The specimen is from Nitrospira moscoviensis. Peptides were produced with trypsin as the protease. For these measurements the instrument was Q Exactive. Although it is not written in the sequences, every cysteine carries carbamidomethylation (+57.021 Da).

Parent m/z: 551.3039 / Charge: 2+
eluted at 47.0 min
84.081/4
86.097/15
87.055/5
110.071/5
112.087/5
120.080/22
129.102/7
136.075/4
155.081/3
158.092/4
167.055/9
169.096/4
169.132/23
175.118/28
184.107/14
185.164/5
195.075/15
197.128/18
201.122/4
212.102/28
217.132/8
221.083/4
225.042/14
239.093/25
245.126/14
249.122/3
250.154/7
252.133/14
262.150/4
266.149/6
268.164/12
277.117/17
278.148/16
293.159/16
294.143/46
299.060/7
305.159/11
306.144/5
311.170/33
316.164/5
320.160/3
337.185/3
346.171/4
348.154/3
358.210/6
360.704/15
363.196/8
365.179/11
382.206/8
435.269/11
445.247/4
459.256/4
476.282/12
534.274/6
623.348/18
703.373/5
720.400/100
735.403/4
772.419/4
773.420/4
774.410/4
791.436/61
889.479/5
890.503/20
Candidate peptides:
1) NPVAPFITSR (confidence 0.99)
Modified residues: none | Calculated monoisotopic mass: 1100.5978 Da | Precursor error: -4.2 ppm | Explained intensity: 73% | From protein: DNA topoisomerase 1 (topA, A0A0K2G8P4) | Location: 256-265 | Species: Nitrospira moscoviensis | Measured neutral mass: 1100.593 Da
Peak annotations: {"imm. L/I": 86.097, "a1": 87.055, "imm. R-17": 112.087, "imm. F": 120.080, "y1-17": 158.092, "int. AP": 169.096, "int. PV-28": 169.132, "y1": 175.118, "a2": 184.107, "b2-17": 195.075, "int. PV": 197.128, "b2": 212.102, "y2-17": 245.126, "y2": 262.150, "int. PVA": 268.164, "b3-18": 293.159, "b3-17": 294.143, "b3": 311.170, "int. APF": 316.164, "y3-17": 346.171, "int. PFI": 358.210, "y6(2+)": 360.704, "y3": 363.196, "b4-17": 365.179, "b4": 382.206, "y4-17": 459.256, "y4": 476.282, "y5": 623.348, "y6-17": 703.373, "y6": 720.400, "y7-18": 773.420, "y7-17": 774.410, "y7": 791.436, "y8": 890.503}